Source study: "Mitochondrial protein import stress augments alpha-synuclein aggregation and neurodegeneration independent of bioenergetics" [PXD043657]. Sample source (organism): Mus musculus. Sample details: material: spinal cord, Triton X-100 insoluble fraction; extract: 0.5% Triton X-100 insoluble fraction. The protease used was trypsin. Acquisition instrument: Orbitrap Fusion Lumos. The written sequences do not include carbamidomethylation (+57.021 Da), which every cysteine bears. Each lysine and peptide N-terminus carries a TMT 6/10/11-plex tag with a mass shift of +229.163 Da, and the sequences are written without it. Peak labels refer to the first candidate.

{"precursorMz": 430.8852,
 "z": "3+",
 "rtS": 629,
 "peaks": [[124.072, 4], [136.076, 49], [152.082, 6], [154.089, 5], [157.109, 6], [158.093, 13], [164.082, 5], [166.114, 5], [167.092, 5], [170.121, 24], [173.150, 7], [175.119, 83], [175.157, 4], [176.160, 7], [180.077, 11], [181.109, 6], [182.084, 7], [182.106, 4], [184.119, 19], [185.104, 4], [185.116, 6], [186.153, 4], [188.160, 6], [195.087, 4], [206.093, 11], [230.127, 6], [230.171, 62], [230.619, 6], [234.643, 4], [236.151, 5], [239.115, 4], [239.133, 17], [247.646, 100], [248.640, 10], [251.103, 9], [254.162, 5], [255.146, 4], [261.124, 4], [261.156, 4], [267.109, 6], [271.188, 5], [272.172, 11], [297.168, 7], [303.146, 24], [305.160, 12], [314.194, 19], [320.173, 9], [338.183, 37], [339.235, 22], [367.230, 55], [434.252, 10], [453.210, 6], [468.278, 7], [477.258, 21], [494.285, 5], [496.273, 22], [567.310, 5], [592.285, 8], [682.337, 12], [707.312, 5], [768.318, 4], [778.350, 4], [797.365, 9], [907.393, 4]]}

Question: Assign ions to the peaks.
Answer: y(1) +R 175.119; y(2)++ +R 166.114; y(3) +Y 494.285; y(3)++ 247.646; y(4)++ +D 305.160; b(1) +H 367.230; b(1)++ 184.119; b(2) +E 496.273; b(2)++ 248.640; b(3) +A 567.310; b(4) +N[Deamidated] 682.337; b(5) +D 797.365; y(1)-H2O 157.109; y(1)-NH3 158.093; y(2)-NH3 314.194; y(3)-NH3 477.258; y(3)-NH3++ 239.133; y(4)-NH3 592.285; y(5)-NH3 707.312; y(6)-NH3 778.350; y(7)-NH3 907.393; a(1) 339.235; a(2) 468.278; internal YR 320.173; imm Y 136.076; whole tag 230.171

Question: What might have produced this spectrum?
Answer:
  HEAN[Deamidated]DYRR (0.99)

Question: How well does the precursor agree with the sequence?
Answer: The calculated m/z is 430.8845, so the error is +1.7 ppm.